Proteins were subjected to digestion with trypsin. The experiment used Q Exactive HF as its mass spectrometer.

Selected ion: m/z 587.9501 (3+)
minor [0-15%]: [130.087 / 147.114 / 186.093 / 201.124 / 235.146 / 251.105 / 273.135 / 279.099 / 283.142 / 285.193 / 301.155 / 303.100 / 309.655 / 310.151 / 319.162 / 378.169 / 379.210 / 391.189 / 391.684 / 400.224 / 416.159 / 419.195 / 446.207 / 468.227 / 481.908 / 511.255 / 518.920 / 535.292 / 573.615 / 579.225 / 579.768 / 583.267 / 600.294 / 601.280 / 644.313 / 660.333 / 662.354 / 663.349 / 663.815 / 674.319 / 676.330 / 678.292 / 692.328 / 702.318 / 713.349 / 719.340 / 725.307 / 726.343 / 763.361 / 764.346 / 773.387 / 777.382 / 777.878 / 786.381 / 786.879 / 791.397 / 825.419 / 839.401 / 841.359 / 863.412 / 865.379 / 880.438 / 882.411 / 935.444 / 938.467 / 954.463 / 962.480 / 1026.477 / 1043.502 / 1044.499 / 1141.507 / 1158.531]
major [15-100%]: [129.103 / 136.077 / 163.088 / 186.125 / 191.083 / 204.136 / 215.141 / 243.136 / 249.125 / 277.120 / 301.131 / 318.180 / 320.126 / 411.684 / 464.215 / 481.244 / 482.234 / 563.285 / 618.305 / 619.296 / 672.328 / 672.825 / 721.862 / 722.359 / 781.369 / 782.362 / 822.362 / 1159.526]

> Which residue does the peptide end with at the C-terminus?
That is lysine (K).

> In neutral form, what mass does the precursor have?
Evaluating 3 × (m/z − 1.00728) gives 1760.828 Da.

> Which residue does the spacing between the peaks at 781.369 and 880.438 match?
The two peaks differ by 99.069; this matches valine (V), residue mass 99.068.

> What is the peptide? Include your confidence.
GYEVGNVYVYHYNGK
Est. probability: 0.99

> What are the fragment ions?
- y1-H2O, 129.103
- y1-NH3, 130.087
- imm(Y), 136.077
- y1, 147.114
- y2-H2O, 186.125
- y2, 204.136
- y3-NH3, 301.155
- y5 2+, 309.655
- y3, 318.180
- y6 2+, 391.189
- y4-NH3, 464.215
- y4, 481.244
- y5-NH3, 601.280
- y5, 618.305
- b7-NH3, 702.318
- b7, 719.340
- y6-NH3, 764.346
- y6, 781.369
- y7-NH3, 863.412
- b8-NH3, 865.379
- y7, 880.438
- b8, 882.411
- y8-NH3, 1026.477
- y8, 1043.502
- y8 isotope, 1044.499

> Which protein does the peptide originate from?
Hemelipoglycoprotein, putative (IscW_ISCW014675, B7QIL0, Ixodes scapularis), residues 2 to 16.

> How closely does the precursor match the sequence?
The error is +7.2 ppm, given a calculated m/z of 587.9459.

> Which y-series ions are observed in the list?
y1, y2, y3, y4, y5, y6, y7 and y8.

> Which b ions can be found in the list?
b7 and b8.